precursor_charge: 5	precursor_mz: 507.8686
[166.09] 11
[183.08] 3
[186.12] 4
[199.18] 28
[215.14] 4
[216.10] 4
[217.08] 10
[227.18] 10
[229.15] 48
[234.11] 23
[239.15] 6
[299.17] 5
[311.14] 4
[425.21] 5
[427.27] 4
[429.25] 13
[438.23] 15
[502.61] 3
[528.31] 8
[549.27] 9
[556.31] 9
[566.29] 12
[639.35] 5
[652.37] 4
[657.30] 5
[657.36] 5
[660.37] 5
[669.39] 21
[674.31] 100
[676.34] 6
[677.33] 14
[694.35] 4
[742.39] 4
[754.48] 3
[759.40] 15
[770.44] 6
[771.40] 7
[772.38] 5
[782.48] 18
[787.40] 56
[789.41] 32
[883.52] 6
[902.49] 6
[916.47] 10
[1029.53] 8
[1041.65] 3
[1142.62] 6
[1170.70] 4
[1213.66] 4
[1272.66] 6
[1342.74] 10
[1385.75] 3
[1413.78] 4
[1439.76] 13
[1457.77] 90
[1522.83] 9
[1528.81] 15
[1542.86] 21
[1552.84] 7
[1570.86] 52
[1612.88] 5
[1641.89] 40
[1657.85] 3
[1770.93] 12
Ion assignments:
166.09,y1
186.12,b2
429.25,b4
438.23,y4
549.27,y5-NH3
566.29,y5
674.31,y13-H2O^2+
676.34,y6-H2O
677.33,y6-NH3
694.35,y6
1041.65,b9
1170.70,b10
1342.74,b12
1439.76,b13-H2O
1457.77,b13
1542.86,a14
1552.84,b14-H2O
1570.86,b14
1641.89,b15
1770.93,b16
Top candidate: GKKDKRSKLEGDDLAEAQQKGSF (confidence 0.99)
Modified residues: none; Formula: C107H179N33O38; Calculated mass: 2534.3089 Da; Mass error: -0.9 ppm; Explained intensity: 50%; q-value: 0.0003; Protein: Putative H/ACA ribonucleoprotein complex subunit 4 (dkc-1, O17919); Order taken from the database: G1-K2, K3-D4, K5-L9, G11-D12, K20-S22

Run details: Organism: Caenorhabditis elegans. Sample conditions: strain: syp-4::ha(ie29); gfp::cosa-1(meIs8); genotype: HA-tagged SYP-4, GFP-tagged COSA-1; material: meiotic nuclei from germline; time: young adult (48 hours after L1); medium: peptone-enriched nematode growth medium with E. coli OP50; treatment: bait: anti-HA antibody (SYP-4::HA); extract: anti-HA immunoprecipitation, in-gel digestion. Protease for the digest: chymotrypsin.